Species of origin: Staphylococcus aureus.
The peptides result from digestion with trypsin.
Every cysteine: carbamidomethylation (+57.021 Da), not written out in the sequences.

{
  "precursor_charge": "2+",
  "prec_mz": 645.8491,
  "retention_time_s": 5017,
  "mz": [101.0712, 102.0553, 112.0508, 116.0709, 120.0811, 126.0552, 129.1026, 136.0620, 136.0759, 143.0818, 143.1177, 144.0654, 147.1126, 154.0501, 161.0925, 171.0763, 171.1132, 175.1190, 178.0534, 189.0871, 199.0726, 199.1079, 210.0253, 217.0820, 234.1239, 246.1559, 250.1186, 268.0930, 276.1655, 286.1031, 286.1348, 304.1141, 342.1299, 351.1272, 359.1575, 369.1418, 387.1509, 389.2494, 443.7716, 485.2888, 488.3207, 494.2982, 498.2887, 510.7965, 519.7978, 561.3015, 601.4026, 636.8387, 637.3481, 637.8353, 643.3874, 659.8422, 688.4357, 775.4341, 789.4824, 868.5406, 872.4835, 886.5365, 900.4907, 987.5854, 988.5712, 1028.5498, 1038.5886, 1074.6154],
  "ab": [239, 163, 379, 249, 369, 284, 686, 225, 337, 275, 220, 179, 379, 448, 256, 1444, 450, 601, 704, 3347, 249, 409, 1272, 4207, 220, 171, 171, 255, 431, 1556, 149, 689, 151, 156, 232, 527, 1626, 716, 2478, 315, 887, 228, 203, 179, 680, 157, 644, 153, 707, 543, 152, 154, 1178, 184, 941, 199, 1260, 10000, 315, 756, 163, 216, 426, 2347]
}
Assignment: SESTPTSLVLTR, firm, 99%
Chemical formula: C54H95N15O21
Error: +0.7 ppm
Intensity explained: 69%
Bond coverage: 10 of 11
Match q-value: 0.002
From protein: Transketolase (tkt, P66962)
Residues: 508-519
Species: Staphylococcus aureus
Observed mass: 1289.684 Da
Order taken from the database: S1-E2
Assignments: 102.06 (immonium E), 171.11 (int TP-28), 175.12 (y1), 189.09 (a2), 199.07 (b2-18), 199.11 (int TP), 217.08 (b2), 276.17 (y2), 286.10 (b3-18), 304.11 (b3), 387.15 (b4-18), 389.25 (y3), 443.77 (y8^2), 485.29 (y9-18^2), 488.32 (y4), 494.30 (y9^2), 498.29 (int PTSLV), 601.40 (y5), 636.84 (p-18^2), 688.44 (y6), 789.48 (y7), 886.54 (y8), 987.59 (y9), 1074.62 (y10)